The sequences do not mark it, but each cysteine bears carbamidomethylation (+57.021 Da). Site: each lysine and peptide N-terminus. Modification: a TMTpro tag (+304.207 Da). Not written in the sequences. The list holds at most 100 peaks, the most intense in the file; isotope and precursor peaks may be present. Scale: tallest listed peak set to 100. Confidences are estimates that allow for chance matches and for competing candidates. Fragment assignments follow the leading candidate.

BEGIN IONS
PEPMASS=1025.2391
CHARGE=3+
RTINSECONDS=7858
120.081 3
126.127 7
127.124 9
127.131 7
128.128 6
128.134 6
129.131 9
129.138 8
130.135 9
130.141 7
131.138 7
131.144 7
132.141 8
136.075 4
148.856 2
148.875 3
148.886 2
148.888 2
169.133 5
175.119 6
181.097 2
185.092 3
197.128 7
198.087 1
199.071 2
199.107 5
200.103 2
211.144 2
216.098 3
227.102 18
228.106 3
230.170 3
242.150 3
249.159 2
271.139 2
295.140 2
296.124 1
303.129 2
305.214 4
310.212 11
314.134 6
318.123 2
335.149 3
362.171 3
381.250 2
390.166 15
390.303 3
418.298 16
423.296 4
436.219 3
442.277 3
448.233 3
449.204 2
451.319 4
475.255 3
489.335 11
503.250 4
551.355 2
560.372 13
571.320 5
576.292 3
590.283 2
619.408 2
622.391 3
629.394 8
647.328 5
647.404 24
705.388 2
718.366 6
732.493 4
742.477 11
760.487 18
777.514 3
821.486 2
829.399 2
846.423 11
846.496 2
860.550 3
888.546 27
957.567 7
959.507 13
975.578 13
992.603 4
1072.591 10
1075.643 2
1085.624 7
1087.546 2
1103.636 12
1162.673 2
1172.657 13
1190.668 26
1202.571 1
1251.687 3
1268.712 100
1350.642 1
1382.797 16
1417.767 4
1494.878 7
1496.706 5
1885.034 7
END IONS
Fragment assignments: y(1) = 175.119, y(2) = 335.149, y(3) = 448.233, y(4) = 576.292, y(5) = 647.328, y(6) = 718.366, y(7) = 846.423, y(8) = 959.507, y(9) = 1072.591, y(11) = 1268.712, y(13) = 1494.878, b(1) = 418.298, b(2) = 489.335, b(3) = 560.372, b(4) = 647.404, b(5) = 760.487, b(6) = 888.546, b(7) = 975.578, b(8) = 1103.636, b(9) = 1190.668, y(2)-NH3 = 318.123, y(7)-NH3 = 829.399, y(11)-NH3 = 1251.687, b(4)-H2O = 629.394, b(5)-H2O = 742.477, b(7)-H2O = 957.567, b(8)-H2O = 1085.624, b(9)-H2O = 1172.657, b(15)-H2O = 1885.034, a(1) = 390.303, a(4) = 619.408, a(5) = 732.493, a(6) = 860.550, a(8) = 1075.643, a(9) = 1162.673, PV-CO internal = 169.133, SP internal = 185.092, PV internal = 197.128, QS-H2O internal = 198.087, PE-CO internal = 199.107, QA internal = 200.103, LP internal = 211.144, QS internal = 216.098, PE internal = 227.102, LQ internal = 242.150, QAA internal = 271.139, SPE-H2O internal = 296.124, SQS internal = 303.129, LPV internal = 310.212, SPE internal = 314.134, PEY internal = 390.166, LLPV internal = 423.296, PEYL internal = 503.250, PVLIQ internal = 551.355, PVLIQA internal = 622.391, Imm-Y = 136.075, whole tag = 305.214, reporter ion = 126.127, reporter ion = 127.124, reporter ion = 127.131, reporter ion = 128.128, reporter ion = 128.134, reporter ion = 129.131, reporter ion = 129.138, reporter ion = 130.135, reporter ion = 130.141, reporter ion = 131.138, reporter ion = 131.144, reporter ion = 132.141, PE internal M+1 = 228.106
Ranked matches:
* IAASLQSQSPEYLLPVLIQAAQLCR [99%]
Theoretical neutral mass: 3072.6966 Da | Mass error: -0.4 ppm | Bond coverage: 20 of 24 | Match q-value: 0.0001 | Source protein: Signal recognition particle subunit SRP72 (Srp72, F8VQC1) | Protein positions: 326-350 | Taxon: Mus musculus | Measured neutral mass: 3072.695 Da

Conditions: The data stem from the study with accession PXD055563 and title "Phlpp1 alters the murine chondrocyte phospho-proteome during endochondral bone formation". organism=Mus musculus. Recorded for this sample: material: chondrocytes; extract: total protein (unenriched); fraction: 08. Digestion was done with trypsin. Instrument of acquisition: Orbitrap Fusion Lumos.